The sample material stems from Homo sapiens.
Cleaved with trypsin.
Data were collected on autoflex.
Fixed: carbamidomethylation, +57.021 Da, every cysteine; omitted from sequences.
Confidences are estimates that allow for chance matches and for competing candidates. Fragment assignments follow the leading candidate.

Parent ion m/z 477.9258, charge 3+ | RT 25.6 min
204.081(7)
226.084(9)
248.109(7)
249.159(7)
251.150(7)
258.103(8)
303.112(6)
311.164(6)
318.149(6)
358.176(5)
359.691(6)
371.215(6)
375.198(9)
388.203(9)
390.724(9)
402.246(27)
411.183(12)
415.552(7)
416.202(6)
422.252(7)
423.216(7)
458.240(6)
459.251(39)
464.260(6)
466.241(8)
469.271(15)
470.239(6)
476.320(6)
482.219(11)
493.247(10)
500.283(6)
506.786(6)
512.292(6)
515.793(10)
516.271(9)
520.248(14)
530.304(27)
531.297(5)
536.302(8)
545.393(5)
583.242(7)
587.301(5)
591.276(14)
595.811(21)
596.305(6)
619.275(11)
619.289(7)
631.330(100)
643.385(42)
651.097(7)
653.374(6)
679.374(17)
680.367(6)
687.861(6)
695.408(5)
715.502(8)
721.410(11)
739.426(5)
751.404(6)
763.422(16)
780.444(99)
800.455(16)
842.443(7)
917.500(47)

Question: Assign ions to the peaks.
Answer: 402.246: y3 +NLR | 530.304: y4 +Q | 643.385: y5 +L | 780.444: y6 +H | 390.724: y6^2 | 917.500: y7 +H | 459.251: y7^2 | 515.793: y8^2 +L | 595.811: y9^2 +C | 631.330: y10^2 +A | 687.861: y11^2 +L | 512.292: y4-H2O | 763.422: y6-NH3 | 587.301: y9-NH3^2 | 251.150: LH internal | 458.240: LACL internal | 469.271: LQNL internal | 493.247: HLQN internal

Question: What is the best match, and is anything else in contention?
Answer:
  GLACLHHLQNLR 0.99

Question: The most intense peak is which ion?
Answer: The peak at m/z 631.330 is the ion y10^2, which here means the last 10 residues (ACLHHLQNLR), charge 2+.

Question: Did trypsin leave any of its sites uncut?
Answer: The peptide contains none.

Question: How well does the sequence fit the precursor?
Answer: Since the calculated m/z is 477.9261, the error works out to -0.6 ppm.